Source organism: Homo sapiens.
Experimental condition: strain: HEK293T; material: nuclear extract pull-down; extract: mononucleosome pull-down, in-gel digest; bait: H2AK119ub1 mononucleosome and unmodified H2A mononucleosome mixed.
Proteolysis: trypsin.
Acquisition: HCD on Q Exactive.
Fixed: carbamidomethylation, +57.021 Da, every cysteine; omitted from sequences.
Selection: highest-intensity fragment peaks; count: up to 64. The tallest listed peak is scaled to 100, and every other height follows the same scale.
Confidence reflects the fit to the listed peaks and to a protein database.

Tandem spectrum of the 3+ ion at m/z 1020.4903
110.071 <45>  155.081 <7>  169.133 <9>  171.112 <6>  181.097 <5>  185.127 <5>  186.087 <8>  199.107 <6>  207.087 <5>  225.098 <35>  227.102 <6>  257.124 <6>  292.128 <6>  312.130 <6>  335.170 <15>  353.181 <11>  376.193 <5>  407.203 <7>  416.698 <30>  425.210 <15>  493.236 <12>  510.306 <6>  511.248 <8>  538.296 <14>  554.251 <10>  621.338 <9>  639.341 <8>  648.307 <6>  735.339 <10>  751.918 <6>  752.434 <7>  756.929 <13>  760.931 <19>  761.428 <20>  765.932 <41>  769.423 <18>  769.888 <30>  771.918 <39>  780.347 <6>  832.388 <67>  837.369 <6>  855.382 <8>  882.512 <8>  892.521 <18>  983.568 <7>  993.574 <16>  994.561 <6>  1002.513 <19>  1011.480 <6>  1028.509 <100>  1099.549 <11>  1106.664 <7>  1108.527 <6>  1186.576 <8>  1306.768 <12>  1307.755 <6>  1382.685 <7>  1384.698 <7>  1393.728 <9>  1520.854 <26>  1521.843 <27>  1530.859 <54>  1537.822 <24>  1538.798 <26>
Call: GQASSPTPEPGVGAGDLPGPTSAPVPSGSQSGGR - 90%
Elemental formula: C127H203N39O49 | Monoisotopic mass: 3058.4592 Da | Explained intensity: 32% | Backbone bonds with an ion: 12 of 33 | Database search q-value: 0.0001 | Protein match: Mediator of DNA damage checkpoint protein 1 (MDC1, Q14676) | Position in protein: 960-993 | Measured neutral mass: 3058.449 Da
Labelled peaks: 186.087 b2, 257.124 b3, 353.181 internal-PGPT, 376.193 y4, 416.698 y9++, 511.248 internal-PGPTSA, 648.307 y7, 735.339 y8, 769.888 y17++, 832.388 y9, 837.369 b9-H2O, 855.382 b9, 1011.480 y11-NH3, 1028.509 y11, 1099.549 y12, 1108.527 b12, 1186.576 y13